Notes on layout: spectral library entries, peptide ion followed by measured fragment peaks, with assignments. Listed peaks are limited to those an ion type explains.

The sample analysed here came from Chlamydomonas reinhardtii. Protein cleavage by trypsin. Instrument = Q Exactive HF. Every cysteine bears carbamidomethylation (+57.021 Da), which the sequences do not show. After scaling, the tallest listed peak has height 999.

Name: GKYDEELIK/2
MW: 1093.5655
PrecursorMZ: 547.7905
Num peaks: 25
129.10 211 y1-H2O
130.09 28 y1-NH3
136.08 25 Y immonium
147.11 46 y1
169.10 19 b2-NH3
186.12 66 b2
243.13 11 internal EL
245.08 17 internal DE
259.09 12 internal EE
279.10 26 internal YD
331.17 23 b3-H2O
349.19 30 b3
354.16 20 internal EEL-H2O
372.18 36 internal EEL
373.28 31 y3
374.12 117 internal DEE
408.14 47 internal YDE
464.21 28 b4
487.20 135 internal DEEL
502.32 41 y4
537.18 192 internal YDEE
631.37 119 y5
722.29 47 b6
746.39 318 y6
909.46 999 y7
Match confidence: firm, 99%